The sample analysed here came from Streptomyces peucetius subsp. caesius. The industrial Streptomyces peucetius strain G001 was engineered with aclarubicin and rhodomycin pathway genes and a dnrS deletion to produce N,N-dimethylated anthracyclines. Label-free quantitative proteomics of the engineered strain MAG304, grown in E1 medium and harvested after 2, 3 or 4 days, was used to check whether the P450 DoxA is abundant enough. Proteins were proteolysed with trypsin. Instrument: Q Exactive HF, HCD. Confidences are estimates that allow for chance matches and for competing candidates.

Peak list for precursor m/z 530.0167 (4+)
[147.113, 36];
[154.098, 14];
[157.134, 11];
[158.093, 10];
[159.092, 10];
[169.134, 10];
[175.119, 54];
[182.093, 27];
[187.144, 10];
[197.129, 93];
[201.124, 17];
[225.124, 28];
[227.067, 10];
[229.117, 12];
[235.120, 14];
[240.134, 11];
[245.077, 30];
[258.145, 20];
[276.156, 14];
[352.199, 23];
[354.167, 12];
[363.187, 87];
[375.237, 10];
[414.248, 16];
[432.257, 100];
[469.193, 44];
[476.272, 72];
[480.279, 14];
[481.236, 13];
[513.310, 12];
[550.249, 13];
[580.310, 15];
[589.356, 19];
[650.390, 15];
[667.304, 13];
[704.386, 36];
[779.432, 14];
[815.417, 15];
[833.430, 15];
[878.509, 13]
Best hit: TLHADEPTPHVDWSVGTVR (confidence 0.90)
Modified residues: none
Theoretical neutral mass: 2116.0338 Da
Error: +1.9 ppm
Backbone bonds with an ion: 5 of 18
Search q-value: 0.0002
Measured neutral mass: 2116.038 Da
Order taken from the database: T1-H3, A4-E6, P7-V15, T17-V18
Explained peaks: 158.093 y1-NH3 | 159.092 imm W | 175.119 y1 | 187.144 a2 | 197.129 b2-H2O | 240.134 internal VGT-H2O | 258.145 internal VGT | 352.199 b3 | 375.237 y3 | 414.248 y4-H2O | 432.257 y4 | 667.304 b6